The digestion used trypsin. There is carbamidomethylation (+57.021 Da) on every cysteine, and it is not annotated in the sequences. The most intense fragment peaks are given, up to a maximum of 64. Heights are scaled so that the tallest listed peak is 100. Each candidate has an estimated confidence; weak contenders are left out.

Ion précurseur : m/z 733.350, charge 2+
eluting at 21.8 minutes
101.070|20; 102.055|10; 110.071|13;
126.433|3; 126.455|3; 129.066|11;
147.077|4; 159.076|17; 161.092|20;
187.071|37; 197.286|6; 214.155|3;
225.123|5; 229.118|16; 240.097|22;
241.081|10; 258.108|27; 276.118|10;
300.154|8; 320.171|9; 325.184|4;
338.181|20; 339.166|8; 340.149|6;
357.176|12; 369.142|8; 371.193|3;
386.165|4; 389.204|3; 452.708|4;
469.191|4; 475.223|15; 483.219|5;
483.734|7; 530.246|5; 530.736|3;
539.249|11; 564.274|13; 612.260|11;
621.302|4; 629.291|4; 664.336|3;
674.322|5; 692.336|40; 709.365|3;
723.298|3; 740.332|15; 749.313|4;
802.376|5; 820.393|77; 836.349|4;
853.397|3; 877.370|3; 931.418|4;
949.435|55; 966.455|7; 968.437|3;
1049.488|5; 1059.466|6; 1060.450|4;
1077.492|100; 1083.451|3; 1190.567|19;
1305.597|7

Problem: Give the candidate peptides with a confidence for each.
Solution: LSHPEGAQEQIDAA (99%)

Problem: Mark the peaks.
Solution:
* 1077.492 = b(10)
* 820.393 = b(8)
* 949.435 = b(9)
* 692.336 = b(7)
* 187.071 = internal EG
* 258.108 = y(3)-H2O
* 101.070 = Q immonium
* 161.092 = y(2)
* 338.181 = b(3)
* 1190.567 = b(11)
* 159.076 = internal EG-CO
* 229.118 = internal ID
* 475.223 = b(9)²⁺
* 564.274 = b(5)
* 110.071 = H immonium
* 357.176 = internal QID
* 612.260 = internal PEGAQE
* 129.066 = internal GA
* 539.249 = b(10)²⁺
* 102.055 = E immonium
* 276.118 = y(3)
* 320.171 = b(3)-H2O
* 300.154 = internal IDA
* 1305.597 = b(12)
* 483.219 = internal PEGAQ
* 674.322 = b(7)-H2O
* 530.246 = b(10)-H2O²⁺
* 802.376 = b(8)-H2O
* 386.165 = internal QEQ
* 621.302 = b(6)
* 931.418 = b(9)-H2O
* 1060.450 = b(10)-NH3
* 389.204 = y(4)
* 371.193 = y(4)-H2O
* 664.336 = a(7)
* 530.736 = b(10)-NH3²⁺

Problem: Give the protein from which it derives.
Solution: Phosphoacetylglucosamine mutase (SMACR_05188, A0A8S8ZSI7), residues 483 to 496.

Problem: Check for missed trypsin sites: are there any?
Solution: Missed cleavages: none.